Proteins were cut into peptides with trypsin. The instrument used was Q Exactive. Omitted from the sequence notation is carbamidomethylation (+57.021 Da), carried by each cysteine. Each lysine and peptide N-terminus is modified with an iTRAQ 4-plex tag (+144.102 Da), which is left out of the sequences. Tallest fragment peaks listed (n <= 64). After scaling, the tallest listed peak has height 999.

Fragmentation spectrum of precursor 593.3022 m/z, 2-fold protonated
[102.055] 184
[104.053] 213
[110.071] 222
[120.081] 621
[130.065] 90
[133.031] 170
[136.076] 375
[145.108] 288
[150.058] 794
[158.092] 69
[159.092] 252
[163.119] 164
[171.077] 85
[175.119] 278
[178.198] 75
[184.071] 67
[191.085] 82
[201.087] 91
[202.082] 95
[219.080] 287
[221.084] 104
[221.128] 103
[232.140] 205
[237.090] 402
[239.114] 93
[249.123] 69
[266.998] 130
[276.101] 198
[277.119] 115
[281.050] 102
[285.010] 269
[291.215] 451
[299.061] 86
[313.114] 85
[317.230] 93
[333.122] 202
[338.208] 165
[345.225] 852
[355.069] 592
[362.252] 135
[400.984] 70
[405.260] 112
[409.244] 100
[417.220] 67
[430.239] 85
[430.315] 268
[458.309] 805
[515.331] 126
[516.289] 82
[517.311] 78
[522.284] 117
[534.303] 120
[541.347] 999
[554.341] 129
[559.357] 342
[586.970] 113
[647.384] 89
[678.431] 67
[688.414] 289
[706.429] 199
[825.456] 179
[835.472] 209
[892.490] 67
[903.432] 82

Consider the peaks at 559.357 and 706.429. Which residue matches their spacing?
The gap is 147.072, which matches phenylalanine (F), residue mass 147.068.

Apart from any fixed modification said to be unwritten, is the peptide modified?
No, nothing to report.

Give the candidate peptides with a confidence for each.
{"SLITFEGGSM": 0.99}

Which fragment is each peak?
102.055 imm(E), 104.053 imm(M), 120.081 imm(F), 145.108 whole tag, 150.058 y1+, 184.071 int. GGS-H2O, 202.082 int. GGS, 219.080 y2-H2O+, 221.128 int. TF-CO, 232.140 b1+, 237.090 y2+, 249.123 int. TF, 276.101 y3-H2O+, 277.119 int. FE, 317.230 a2+, 333.122 y4-H2O+, 345.225 b2+, 430.315 a3+, 458.309 b3+, 541.347 b4-H2O+, 559.357 b4+, 678.431 a5+, 688.414 b5-H2O+, 706.429 b5+, 835.472 b6+, 892.490 b7+

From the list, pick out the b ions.
b1, b2, b3, b4, b5, b6 and b7.